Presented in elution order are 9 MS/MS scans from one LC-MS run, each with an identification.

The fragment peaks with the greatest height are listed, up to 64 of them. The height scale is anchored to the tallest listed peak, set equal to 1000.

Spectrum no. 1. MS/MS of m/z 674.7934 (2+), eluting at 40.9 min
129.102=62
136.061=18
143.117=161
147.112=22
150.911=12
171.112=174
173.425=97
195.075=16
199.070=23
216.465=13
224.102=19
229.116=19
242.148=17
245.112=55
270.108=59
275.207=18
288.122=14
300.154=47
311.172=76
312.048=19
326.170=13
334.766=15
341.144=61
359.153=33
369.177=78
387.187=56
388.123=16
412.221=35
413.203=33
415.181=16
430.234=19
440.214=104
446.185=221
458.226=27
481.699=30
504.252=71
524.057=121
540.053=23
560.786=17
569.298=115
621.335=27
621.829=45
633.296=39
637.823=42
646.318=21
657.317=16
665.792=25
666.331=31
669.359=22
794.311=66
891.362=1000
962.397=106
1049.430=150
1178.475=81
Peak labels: y6 = 504.25, y7 +E = 633.30, y8 +C[+58.0055] = 794.31, y9 +P = 891.36, y9(2+) = 446.19, y10 +A = 962.40, y10(2+) = 481.70, y11 +S = 1049.43, y12 +E = 1178.48, b2 +AV = 171.11, b3 +E = 300.15, b4 +S = 387.19, b5 +A = 458.23, b4-H2O = 369.18, b5-H2O = 440.21, a2 = 143.12, parent-H2O(2+) = 665.79, int VE = 229.12
ID: AVESAPC[+58.0055]EGGSAGR
Estimated probability: 0.90
From protein: Uncharacterized protein (CLOSTASPAR_03651, C0D311); Measured neutral mass: 1347.572 Da

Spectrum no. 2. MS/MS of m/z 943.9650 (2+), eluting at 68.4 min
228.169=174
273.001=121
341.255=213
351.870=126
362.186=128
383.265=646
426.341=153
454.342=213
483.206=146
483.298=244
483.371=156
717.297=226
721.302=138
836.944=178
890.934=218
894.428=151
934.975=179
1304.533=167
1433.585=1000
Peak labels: y6 = 721.30, y12 = 1433.59, y12(2+) = 717.30, y15(2+) +KIL = 894.43, b2 +VK = 228.17, b3 +I = 341.26, b4 +L = 454.34, a4 = 426.34
ID: VKILPEEEEVSEDDQK
Estimated probability: 0.90
Backbone bonds with an ion: 5 of 15; From protein: DNA-directed RNA polymerase subunit omega (rpoZ, C0D0N4); Measured neutral mass: 1885.915 Da

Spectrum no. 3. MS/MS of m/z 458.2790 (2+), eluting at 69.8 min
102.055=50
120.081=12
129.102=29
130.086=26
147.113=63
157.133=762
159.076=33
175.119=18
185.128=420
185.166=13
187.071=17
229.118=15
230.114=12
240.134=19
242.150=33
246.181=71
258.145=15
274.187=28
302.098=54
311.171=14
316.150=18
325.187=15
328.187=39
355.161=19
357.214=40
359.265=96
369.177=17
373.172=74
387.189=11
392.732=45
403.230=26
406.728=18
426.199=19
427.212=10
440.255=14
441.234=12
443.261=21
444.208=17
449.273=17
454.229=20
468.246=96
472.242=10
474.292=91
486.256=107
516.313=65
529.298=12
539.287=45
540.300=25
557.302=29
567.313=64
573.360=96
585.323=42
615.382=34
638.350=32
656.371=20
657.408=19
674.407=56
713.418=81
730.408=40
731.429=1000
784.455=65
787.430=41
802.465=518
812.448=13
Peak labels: y1 +K = 147.11, y2 +V = 246.18, y3 +L = 359.27, y4 +D = 474.29, y5 +V = 573.36, y6 +T = 674.41, y7 +G = 731.43, y8 +A = 802.47, b2 +LA = 185.13, b3 +G = 242.15, y1-H2O = 129.10, y1-NH3 = 130.09, y7-H2O = 713.42, y7-H2O(2+) = 357.21, y8-H2O = 784.46, y8-H2O(2+) = 392.73, b4-H2O = 325.19, b6-H2O = 539.29, a2 = 157.13, parent-H2O(2+) = 449.27, int GT = 159.08, int DL = 229.12, int AGT = 230.11, int GTV-H2O = 240.13, int GTV = 258.15, int TVD = 316.15, int VDL = 328.19, int GTVD = 373.17
ID: LAGTVDLVK
Estimated probability: 0.99
Backbone bonds with an ion: 8 of 8; From protein: GHMP kinase, N-terminal domain protein (CLOSTASPAR_02360, C0CZD3); Measured neutral mass: 914.543 Da

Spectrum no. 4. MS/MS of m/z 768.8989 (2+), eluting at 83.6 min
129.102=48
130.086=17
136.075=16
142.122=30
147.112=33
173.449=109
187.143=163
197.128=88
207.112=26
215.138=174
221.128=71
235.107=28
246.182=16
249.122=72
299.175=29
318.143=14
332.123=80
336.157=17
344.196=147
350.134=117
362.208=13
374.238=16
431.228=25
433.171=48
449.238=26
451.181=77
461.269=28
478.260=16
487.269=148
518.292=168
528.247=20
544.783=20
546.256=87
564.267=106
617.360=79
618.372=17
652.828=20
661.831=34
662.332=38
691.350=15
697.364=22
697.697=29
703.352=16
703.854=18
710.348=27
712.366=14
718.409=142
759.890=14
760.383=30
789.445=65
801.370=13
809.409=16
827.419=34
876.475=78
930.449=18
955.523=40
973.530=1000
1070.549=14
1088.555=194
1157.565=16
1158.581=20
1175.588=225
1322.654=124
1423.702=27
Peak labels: y1 +K = 147.11, y2 +V = 246.18, y3 +Q = 374.24, y4 +S = 461.27, y5 +G = 518.29, y6 +V = 617.36, y7 +T = 718.41, y8 +A = 789.45, y9 +S = 876.48, y10 +P = 973.53, y10(2+) = 487.27, y11 +D = 1088.56, y11(2+) = 544.78, y12 +S = 1175.59, y13 +F = 1322.65, y13(2+) = 661.83, y14 +T = 1423.70, b2 +IT = 215.14, b3 +F = 362.21, b4 +S = 449.24, b5 +D = 564.27, y1-H2O = 129.10, y1-NH3 = 130.09, y10-H2O = 955.52, y10-H2O(2+) = 478.26, y11-H2O = 1070.55, y13-H2O(2+) = 652.83, y14-H2O(2+) = 703.35, b2-H2O = 197.13, b3-H2O = 344.20, b4-H2O = 431.23, b5-H2O = 546.26, b8-H2O = 801.37, a2 = 187.14, parent-H2O(2+) = 759.89, parent-NH3(2+) = 760.38, int FS-CO = 207.11, int TF-CO = 221.13, int FS = 235.11, int TF = 249.12, int TFS-H2O = 318.14, int FSD-H2O = 332.12, int TFS = 336.16, int FSD = 350.13, int TFSD = 451.18, y13(2+) M+1 = 662.33, y14-H2O(2+) M+1 = 703.85
ID: ITFSDPSATVGSQVK
Estimated probability: 0.99
Backbone bonds with an ion: 14 of 14; Measured neutral mass: 1535.783 Da

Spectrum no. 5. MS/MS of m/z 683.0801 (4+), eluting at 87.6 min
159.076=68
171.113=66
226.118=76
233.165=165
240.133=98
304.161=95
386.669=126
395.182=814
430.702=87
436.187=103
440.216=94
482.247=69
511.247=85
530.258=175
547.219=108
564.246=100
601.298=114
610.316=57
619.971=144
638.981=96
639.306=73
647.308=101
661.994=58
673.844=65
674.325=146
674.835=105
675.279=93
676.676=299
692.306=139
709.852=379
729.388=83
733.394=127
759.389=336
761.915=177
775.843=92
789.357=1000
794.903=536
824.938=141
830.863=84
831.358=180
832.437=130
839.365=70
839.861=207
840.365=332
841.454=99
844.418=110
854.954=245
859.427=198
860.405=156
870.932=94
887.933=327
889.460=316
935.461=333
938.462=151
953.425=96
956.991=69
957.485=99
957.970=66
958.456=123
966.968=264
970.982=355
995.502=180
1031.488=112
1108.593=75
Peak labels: y4 = 436.19, y5 +Q = 564.25, y6 +Q = 692.31, y7 +P = 789.36, y7(2+) = 395.18, y8 +A = 860.41, y8(2+) = 430.70, b15(2+) = 761.92, b16(2+) +W = 854.95, b17(2+) +C[+58.0055] = 935.46, b18(2+) +A = 970.98, y5-NH3 = 547.22, y6-NH3 = 675.28, y7-NH3(2+) = 386.67
ID: SKEIKDISGLTHGVGWC[+58.0055]APQQGAC[+58.0055]K
Estimated probability: 0.90
From protein: NIF system FeS cluster assembly NifU N-terminal domain-containing protein (CLOSTASPAR_01820, C0CXU5); Measured neutral mass: 2728.291 Da
Further peaks fit a co-eluting peptide: LGTGEAVAFENIDKAPEER (3+, m/z 682.68): b2 = 171.11, y2 = 304.16, y4 = 530.26, y5 = 601.30, y6 = 729.39, y7 = 844.42

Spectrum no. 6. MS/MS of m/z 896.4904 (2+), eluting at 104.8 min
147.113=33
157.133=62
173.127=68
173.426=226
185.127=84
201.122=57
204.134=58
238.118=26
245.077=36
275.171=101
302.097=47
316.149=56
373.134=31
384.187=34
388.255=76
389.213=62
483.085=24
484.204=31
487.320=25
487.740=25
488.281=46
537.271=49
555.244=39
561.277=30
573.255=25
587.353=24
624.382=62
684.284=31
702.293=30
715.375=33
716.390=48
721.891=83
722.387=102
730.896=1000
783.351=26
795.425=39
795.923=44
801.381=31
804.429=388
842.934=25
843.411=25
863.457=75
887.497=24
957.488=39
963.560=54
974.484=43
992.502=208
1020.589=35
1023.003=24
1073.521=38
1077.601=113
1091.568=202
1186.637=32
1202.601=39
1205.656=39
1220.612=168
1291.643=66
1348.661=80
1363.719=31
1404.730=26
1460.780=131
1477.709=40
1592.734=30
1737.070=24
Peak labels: y1 +K = 147.11, y2 +G = 204.13, y3 +A = 275.17, y4 +I = 388.26, y5 +V = 487.32, y6 +H = 624.38, y9 +PLE = 963.56, y10 +G = 1020.59, y11 +G = 1077.60, y12 +Q = 1205.66, y14 +GT = 1363.72, y15 +P = 1460.78, y15(2+) = 730.90, y16(2+) +F = 804.43, b2 +AI = 185.13, b7 = 715.38, b14 = 1404.73, y15-H2O(2+) = 721.89, y15-NH3(2+) = 722.39, y16-H2O(2+) = 795.43, y16-NH3(2+) = 795.92, a2 = 157.13, int PGTQ = 384.19
ID: AIFPGTQGGPLEHVIAGK
Estimated probability: 0.99
Backbone bonds with an ion: 13 of 17; Measured neutral mass: 1790.966 Da
Further peaks fit a co-eluting peptide: SLDEGAEVEFEVVNGAK (2+, m/z 896.93): b2 = 201.12, b3 = 316.15, y4 = 389.21, y5 = 488.28, y6 = 587.35, b7 = 702.29, y7 = 716.39, y8 = 863.46, y9 = 992.50, y10 = 1091.57, y11 = 1220.61, y12 = 1291.64, y14 = 1477.71, y15 = 1592.73

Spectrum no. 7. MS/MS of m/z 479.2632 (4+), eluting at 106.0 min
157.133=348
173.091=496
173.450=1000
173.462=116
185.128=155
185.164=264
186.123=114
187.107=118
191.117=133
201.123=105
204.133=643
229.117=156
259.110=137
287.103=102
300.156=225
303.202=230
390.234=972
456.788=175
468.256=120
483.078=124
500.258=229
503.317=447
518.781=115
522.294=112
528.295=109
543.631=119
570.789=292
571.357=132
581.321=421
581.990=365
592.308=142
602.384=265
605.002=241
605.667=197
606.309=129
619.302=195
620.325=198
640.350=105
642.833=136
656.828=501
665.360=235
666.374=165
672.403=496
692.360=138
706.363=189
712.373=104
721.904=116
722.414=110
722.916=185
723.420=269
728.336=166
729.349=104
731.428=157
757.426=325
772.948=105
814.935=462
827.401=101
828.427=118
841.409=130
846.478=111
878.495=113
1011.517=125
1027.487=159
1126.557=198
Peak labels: y2 +GK = 204.13, y3 +V = 303.20, y4 +S = 390.23, y5 +I = 503.32, y6 +V = 602.38, y7 +E = 731.43, y8 +F = 878.50, y12(2+) = 665.36, y13(2+) +L = 721.90, y14(2+) +A = 757.43, y15(2+) +D = 814.94, y15(3+) = 543.63, y16(3+) +L = 581.32, y17(3+) +A = 605.00, b2 +TA = 173.09, b11(2+) = 592.31, b12(2+) +E = 656.83, b13(2+) +V = 706.36, y2-H2O = 186.12, y2-NH3 = 187.11, int AL-CO = 157.13, int AL = 185.13, int IS = 201.12, int LD = 229.12, int ALD = 300.16
ID: TALDALKEHGFEVISVGK
Estimated probability: 0.99
Backbone bonds with an ion: 13 of 17; From protein: Phosphopentomutase (deoB, A0AA41FJ74); Measured neutral mass: 1913.024 Da

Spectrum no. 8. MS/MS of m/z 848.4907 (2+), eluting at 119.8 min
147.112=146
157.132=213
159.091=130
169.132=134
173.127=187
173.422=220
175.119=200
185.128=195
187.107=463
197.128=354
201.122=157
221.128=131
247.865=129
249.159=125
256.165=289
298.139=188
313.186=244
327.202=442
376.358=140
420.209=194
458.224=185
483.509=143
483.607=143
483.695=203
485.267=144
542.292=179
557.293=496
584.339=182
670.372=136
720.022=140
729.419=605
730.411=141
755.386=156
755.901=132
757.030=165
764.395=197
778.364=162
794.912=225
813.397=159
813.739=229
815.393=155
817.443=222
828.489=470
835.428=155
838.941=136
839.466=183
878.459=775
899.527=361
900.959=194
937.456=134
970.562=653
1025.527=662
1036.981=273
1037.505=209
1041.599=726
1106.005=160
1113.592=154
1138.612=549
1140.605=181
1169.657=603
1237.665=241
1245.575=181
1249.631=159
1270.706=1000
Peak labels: y1 +R = 175.12, y7 = 729.42, y8 +V = 828.49, y9 +A = 899.53, y10 +A = 970.56, y11 +A = 1041.60, y13 +GA = 1169.66, y14 +T = 1270.71, b2 +AI = 185.13, b3 +A = 256.17, b4 +A = 327.20, b7 +VTG = 584.34, a2 = 157.13, int AAAV = 313.19
ID: AIAAVTGAAAAVGAEAILR
Estimated probability: 0.99
Backbone bonds with an ion: 12 of 18; From protein: Amidohydrolase (CLOSTASPAR_00579, C0CUD0); Measured neutral mass: 1694.967 Da

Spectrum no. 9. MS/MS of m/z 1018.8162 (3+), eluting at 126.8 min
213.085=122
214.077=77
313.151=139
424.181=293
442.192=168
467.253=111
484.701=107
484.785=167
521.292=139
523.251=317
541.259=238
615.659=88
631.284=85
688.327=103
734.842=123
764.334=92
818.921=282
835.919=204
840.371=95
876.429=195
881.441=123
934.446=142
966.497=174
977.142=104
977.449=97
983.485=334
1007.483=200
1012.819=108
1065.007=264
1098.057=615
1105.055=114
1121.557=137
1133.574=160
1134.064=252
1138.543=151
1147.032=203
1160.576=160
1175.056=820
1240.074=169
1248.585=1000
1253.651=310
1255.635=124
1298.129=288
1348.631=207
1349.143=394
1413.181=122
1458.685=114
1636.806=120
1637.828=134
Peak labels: y14 = 1636.81, y14(2+) = 818.92, y15(2+) +D = 876.43, y17(2+) +VD = 983.49, y18(2+) +Y = 1065.01, y20(2+) +GY = 1175.06, y21(2+) +F = 1248.59, y22(2+) +V = 1298.13, y23(2+) +T = 1348.63, y21-NH3(2+) = 1240.07, b2-H2O = 213.09, b5-H2O = 442.19, b6-H2O = 541.26, b7-H2O = 688.33, parent-H2O(3+) = 1012.82, y23(2+) M+1 = 1349.14
ID: ETGATVFGYYVDDPERFGIVEFDKDGK
Estimated probability: 0.90
Backbone bonds with an ion: 8 of 26; Measured neutral mass: 3053.427 Da

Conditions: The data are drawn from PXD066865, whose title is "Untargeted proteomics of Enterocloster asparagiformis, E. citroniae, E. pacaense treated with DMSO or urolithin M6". Anaerobic cultures treated 4 h with 50 µM urolithin M6 or DMSO; cells pelleted, PBS-washed, sonicated in Tris/NaCl lysis buffer with protease inhibitors; soluble proteins analysed by untargeted LC-MS/MS on an Orbitrap Fusion. Sample conditions: material: cell lysate; treatment: vehicle (DMSO); time: 4 h. Peptides were generated by digestion with trypsin. MS used: Orbitrap Fusion.